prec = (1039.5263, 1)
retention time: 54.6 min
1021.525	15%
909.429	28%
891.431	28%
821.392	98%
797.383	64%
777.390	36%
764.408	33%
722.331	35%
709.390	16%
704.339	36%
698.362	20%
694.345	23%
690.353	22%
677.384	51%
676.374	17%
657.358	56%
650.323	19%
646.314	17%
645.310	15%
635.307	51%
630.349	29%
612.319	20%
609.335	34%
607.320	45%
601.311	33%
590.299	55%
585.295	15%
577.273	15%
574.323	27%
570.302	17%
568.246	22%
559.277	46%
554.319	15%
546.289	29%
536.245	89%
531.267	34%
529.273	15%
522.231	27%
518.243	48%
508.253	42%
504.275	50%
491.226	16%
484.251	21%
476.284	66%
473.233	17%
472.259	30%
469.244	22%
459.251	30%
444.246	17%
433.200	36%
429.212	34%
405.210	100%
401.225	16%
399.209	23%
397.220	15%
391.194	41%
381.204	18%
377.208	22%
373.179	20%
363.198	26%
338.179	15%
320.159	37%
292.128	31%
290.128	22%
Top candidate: VYGALMWSL
Assignment confidence: 99%
PTMs: none | Monoisotopic mass: 1038.5208 Da | Intensity explained: 36% | Bonds covered: 6 of 8 | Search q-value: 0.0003
Peak labels:
ion	m/z
y3	405.21
y4	536.25
y7	777.39
b3	320.16
b4	391.19
b5	504.28
b6	635.31
b7	821.39
y4-H2O	518.24
b4-H2O	373.18
a4	363.20
a5	476.28
a6	607.32
int. YGA	292.13

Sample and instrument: Sample origin: Homo sapiens. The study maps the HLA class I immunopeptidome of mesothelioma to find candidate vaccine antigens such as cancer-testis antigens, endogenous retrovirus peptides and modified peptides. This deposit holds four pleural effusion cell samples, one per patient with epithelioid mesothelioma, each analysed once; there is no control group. Prep note: protease digestion skipped. Run on Bruker Daltonics timsTOF series.